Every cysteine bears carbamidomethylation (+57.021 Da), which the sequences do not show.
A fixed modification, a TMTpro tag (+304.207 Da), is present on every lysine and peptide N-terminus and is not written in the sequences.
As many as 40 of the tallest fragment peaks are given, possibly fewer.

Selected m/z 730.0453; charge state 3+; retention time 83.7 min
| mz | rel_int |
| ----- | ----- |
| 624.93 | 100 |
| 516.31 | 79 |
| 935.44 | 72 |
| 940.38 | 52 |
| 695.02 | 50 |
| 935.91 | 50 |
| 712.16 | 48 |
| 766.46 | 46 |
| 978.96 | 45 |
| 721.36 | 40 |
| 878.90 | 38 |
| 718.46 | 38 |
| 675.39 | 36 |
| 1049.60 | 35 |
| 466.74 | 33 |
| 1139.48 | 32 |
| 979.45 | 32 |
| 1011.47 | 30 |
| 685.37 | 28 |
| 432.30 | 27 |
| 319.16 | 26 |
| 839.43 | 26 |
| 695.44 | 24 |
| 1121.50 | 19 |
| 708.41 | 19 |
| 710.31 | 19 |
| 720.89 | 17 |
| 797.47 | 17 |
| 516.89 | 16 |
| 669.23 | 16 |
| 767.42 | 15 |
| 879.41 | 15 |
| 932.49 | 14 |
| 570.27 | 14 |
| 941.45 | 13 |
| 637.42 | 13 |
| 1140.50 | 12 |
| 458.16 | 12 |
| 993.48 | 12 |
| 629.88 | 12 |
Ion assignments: 319.16 y3 | 432.30 y4 | 710.31 y6 | 839.43 y7 | 940.38 y8 | 1011.47 y9 | 1139.48 y10 | 570.27 y10^2+ | 712.16 y13^2+ | 766.46 b4 | 1049.60 b7 | 624.93 b9^2+ | 675.39 b10^2+ | 797.47 b12^2+ | 878.90 b13^2+ | 935.44 b14^2+ | 978.96 b15^2+ | 993.48 y9-H2O | 1121.50 y10-H2O | 932.49 b6-H2O | 767.42 b4 iso1 | 941.45 y8 iso1 | 1140.50 y10 iso1
Proposed peptide: IFSNPSVQATEDYISGR
Reliability: 99%
Modifications: only the fixed ones; Calculated mass: 2187.1133 Da; Mass error: +0.4 ppm; Intensity explained: 60%; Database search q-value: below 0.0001; Precursor neutral mass: 2187.114 Da; Residues whose order the peaks leave open: I1-N4, P5-V7, G16-R17

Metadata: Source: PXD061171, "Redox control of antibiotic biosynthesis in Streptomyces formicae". The sample under study is from Streptomyces formicae. Recorded for this sample: material: whole-cell biomass; medium: SFM agar; time: 5 days growth. Digested with trypsin. For these measurements the instrument was Orbitrap Eclipse and fragmentation was done by CID. Expect fragment mass errors of up to 0.5 m/z.